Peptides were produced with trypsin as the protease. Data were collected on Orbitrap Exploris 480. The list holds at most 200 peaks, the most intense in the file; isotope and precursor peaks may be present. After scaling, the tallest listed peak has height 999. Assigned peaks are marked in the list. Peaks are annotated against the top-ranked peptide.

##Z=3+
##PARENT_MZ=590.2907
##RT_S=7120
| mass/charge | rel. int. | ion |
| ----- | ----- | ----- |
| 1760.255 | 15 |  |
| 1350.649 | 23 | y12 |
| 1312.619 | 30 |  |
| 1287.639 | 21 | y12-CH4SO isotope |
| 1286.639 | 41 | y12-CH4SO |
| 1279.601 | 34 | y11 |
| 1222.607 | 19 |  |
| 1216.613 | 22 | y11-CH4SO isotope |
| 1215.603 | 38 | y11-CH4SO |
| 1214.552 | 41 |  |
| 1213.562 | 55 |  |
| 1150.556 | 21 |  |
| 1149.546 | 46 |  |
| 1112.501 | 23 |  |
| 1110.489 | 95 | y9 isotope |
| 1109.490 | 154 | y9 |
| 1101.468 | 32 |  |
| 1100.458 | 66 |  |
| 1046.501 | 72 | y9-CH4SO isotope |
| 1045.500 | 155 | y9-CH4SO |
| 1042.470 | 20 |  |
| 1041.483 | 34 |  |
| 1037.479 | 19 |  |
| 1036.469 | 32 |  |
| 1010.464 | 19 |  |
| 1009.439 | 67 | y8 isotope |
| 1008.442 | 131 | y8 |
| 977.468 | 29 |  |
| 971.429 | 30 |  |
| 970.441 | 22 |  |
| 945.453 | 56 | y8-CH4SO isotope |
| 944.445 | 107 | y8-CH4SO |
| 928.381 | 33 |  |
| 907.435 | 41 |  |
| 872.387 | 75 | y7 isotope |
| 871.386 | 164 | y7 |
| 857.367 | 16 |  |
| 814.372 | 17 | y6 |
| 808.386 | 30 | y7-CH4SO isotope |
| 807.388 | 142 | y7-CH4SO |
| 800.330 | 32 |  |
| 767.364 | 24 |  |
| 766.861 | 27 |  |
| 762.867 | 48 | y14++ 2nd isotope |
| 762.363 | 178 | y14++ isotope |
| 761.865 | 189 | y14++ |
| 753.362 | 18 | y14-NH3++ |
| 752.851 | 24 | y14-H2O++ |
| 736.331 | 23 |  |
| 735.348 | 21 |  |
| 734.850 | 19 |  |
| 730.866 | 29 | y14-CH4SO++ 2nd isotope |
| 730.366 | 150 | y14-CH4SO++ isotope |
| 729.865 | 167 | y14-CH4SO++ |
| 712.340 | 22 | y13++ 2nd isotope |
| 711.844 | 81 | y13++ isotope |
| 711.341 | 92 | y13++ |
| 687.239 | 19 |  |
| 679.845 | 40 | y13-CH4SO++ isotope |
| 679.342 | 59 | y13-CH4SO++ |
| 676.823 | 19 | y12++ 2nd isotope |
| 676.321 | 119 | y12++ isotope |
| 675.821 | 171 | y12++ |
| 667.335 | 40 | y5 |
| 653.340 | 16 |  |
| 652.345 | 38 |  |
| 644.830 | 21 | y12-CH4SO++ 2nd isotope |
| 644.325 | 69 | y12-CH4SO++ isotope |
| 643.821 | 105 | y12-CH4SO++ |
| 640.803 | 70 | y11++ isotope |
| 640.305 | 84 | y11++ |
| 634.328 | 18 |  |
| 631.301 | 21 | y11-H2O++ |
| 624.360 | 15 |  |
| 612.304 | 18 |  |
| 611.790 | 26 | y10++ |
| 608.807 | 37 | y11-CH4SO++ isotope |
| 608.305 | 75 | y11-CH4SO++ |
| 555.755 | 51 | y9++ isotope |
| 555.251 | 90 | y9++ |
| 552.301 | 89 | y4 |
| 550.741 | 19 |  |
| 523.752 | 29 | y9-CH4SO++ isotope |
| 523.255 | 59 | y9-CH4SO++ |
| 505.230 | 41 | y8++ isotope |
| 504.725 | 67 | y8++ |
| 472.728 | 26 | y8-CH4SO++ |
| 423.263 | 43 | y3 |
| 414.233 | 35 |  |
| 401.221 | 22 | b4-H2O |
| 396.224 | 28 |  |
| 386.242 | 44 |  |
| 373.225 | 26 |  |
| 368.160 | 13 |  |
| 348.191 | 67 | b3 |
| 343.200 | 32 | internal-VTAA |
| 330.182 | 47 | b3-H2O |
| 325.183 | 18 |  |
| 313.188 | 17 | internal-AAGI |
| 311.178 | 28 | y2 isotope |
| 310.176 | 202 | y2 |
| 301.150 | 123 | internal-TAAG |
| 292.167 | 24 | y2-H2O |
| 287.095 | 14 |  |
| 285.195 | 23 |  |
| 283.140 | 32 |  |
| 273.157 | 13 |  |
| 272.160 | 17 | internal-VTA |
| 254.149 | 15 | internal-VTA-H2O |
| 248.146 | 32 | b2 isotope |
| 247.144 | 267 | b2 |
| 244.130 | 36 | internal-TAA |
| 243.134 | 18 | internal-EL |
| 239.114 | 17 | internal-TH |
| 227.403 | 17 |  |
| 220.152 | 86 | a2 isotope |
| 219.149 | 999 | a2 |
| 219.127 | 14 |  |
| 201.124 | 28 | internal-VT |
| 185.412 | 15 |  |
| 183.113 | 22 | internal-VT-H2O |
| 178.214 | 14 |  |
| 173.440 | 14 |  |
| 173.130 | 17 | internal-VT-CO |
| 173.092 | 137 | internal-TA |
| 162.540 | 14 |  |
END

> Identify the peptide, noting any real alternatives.
FVTAAGITHGM[+15.9949]DELYK
Probability correct: 99%

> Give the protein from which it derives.
Green fluorescent protein (GFP, P42212, Aequorea victoria), residues 223 to 238.

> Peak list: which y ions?
y2, y3, y4, y5, y6, y7, y8, y9, y10, y11, y12, y13 and y14.